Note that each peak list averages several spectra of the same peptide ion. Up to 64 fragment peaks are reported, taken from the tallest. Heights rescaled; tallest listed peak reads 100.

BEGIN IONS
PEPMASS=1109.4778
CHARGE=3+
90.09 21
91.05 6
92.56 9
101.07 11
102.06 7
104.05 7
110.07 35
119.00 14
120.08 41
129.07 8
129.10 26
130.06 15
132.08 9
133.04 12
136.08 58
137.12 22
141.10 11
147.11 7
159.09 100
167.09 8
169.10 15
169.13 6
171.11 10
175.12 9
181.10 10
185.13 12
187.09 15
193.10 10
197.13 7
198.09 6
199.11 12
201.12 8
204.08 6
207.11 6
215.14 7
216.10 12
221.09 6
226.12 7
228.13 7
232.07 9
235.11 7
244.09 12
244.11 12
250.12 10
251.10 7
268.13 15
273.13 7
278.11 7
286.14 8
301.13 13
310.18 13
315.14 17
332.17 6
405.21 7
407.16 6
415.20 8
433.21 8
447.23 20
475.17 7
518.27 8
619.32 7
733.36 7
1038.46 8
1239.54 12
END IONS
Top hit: AGWC[Carbamidomethyl]ADYNEPTSFLNTM[Oxidation]LSNSSMNTAHYK
Probability: 0.90
Molecular formula: C142H208N38O49S3
Theoretical neutral mass: 3325.4114 Da
Share of listed intensity explained: 72%
Bonds covered: 11 of 28
Protein: Periplasmic oligopeptide-binding protein OppA (oppA, P23843)
Location: 440-468
Species: Escherichia coli
Order not shown by the fragments: A1-G2, A5-L18, S19-N20, S21-M23
Fragment assignments: 159.09 is immonium W, 136.08 is immonium Y, 120.08 is immonium F, 110.07 is immonium H, 129.10 is y1-H2O, 447.23 is y3, 315.14 is b3, 268.13 is internal PTS-H2O, 301.13 is internal HY, 310.18 is y2, 133.04 is immonium C(cam), 216.10 is internal NT, 199.11 is internal PT, 1239.54 is y11, 244.09 is internal NE, 244.11 is internal GW, 101.07 is a2, 171.11 is internal PT-CO, 250.12 is internal YN-CO, 181.10 is internal PT-H2O, 232.07 is internal C[Carbamidomethyl]A, 1038.46 is y9, 129.07 is b2, 433.21 is internal PTSF, 286.14 is internal PTS, 518.27 is y4, 201.12 is internal LS, 147.11 is y1, 733.36 is y6, 619.32 is y5, 278.11 is internal YN, 235.11 is internal SF, 104.05 is immonium M, 102.06 is immonium E, 273.13 is internal HY-CO, 475.17 is b4, 228.13 is internal LN, 204.08 is internal C[Carbamidomethyl]A-CO, 207.11 is internal SF-CO, 407.16 is internal YNE, 198.09 is internal NT-H2O

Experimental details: Sample from Escherichia coli. The data were collected using HCD fragmentation.